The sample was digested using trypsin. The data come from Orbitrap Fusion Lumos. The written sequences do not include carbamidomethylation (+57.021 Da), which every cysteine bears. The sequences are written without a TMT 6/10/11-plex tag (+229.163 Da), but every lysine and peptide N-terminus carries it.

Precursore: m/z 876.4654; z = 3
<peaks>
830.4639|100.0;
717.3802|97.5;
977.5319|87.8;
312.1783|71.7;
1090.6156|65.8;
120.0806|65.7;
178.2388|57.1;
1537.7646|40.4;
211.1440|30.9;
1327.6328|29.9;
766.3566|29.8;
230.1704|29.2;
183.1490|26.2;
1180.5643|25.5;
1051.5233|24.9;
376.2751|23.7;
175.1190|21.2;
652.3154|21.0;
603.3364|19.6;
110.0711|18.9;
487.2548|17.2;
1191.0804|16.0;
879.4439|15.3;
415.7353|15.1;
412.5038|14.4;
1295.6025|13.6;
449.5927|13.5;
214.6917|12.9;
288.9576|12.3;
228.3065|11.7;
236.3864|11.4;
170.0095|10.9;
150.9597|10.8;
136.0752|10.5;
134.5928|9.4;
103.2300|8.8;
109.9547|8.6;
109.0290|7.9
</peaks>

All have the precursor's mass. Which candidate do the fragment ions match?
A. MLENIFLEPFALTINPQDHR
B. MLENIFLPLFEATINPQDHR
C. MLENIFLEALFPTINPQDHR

Option B. b and y ions with a match: 11 for A, 14 for B and 11 for C.

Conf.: firm, 99%
Peak annotations: y1 (175.12) | y2 (312.18) | y5 (652.32) | y6 (766.36) | y7 (879.44) | y9 (1051.52) | y10 (1180.56) | y11 (1327.63) | y13 (1537.76) | b3 (603.34) | b4 (717.38) | b5 (830.46) | b6 (977.53) | b7 (1090.62) | int. LP-CO (183.15) | int. LP (211.14) | int. PLFE (487.25) | Imm-H (110.07) | Imm-F (120.08) | intact tag (230.17)